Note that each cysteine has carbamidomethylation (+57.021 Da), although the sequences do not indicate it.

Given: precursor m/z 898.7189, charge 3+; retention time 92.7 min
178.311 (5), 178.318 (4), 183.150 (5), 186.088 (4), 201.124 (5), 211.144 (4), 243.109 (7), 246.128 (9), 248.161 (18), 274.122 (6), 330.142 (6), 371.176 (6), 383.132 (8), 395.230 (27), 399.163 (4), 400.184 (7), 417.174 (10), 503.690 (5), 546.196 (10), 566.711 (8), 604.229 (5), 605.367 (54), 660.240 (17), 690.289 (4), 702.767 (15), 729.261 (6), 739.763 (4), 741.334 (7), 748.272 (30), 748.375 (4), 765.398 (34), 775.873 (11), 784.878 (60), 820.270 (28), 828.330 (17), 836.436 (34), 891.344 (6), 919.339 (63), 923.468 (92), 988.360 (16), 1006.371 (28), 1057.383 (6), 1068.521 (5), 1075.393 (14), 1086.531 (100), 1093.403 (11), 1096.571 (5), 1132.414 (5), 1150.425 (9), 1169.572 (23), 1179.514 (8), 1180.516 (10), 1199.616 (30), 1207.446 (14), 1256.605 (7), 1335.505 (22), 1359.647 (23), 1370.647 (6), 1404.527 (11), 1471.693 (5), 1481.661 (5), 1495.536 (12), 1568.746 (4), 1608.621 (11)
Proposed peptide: [+43.0058]-SDHYNCVSSGGQCLYSACPIFTK
Confidence in the match: fair
Not ruled out: n/a
Peak annotations:
178.311 5 unassigned
178.318 4 unassigned
183.150 5 int. PI-CO
186.088 4 int. GQ
201.124 5 unassigned
211.144 4 int. PI
243.109 7 int. GGQ
246.128 9 int. CL-CO
248.161 18 y2
274.122 6 int. CL
330.142 6 int. SGGQ
371.176 6 int. CPI
383.132 8 b3
395.230 27 y3
399.163 4 unassigned
400.184 7 unassigned
417.174 10 unassigned
503.690 5 b8^2+
546.196 10 b4
566.711 8 b10-H2O^2+
604.229 5 b11^2+
605.367 54 y5
660.240 17 b5
690.289 4 unassigned
702.767 15 unassigned
729.261 6 unassigned
739.763 4 b13-NH3^2+
741.334 7 unassigned
748.272 30 b13^2+
748.375 4 y6-NH3
765.398 34 y6
775.873 11 unassigned
784.878 60 unassigned
820.270 28 b6
828.330 17 unassigned
836.436 34 y7
891.344 6 a7
919.339 63 b7
923.468 92 y8
988.360 16 b8-H2O
1006.371 28 b8
1057.383 6 unassigned
1068.521 5 y9-H2O
1075.393 14 b9-H2O
1086.531 100 y9
1093.403 11 b9
1096.571 5 unassigned
1132.414 5 b10-H2O
1150.425 9 b10
1169.572 23 unassigned
1179.514 8 unassigned
1180.516 10 unassigned
1199.616 30 y10
1207.446 14 b11
1256.605 7 unassigned
1335.505 22 b12
1359.647 23 y11
1370.647 6 unassigned
1404.527 11 unassigned
1471.693 5 unassigned
1481.661 5 unassigned
1495.536 12 b13
1568.746 4 unassigned
1608.621 11 b14

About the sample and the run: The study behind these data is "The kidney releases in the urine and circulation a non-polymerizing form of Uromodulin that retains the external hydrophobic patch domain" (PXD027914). The sample was sourced from Homo sapiens. The sample: method: Orbitrap Fusion Lumos, trypsin digest, EThcD. Peptides were produced with trypsin as the protease. Frag. method: HCD.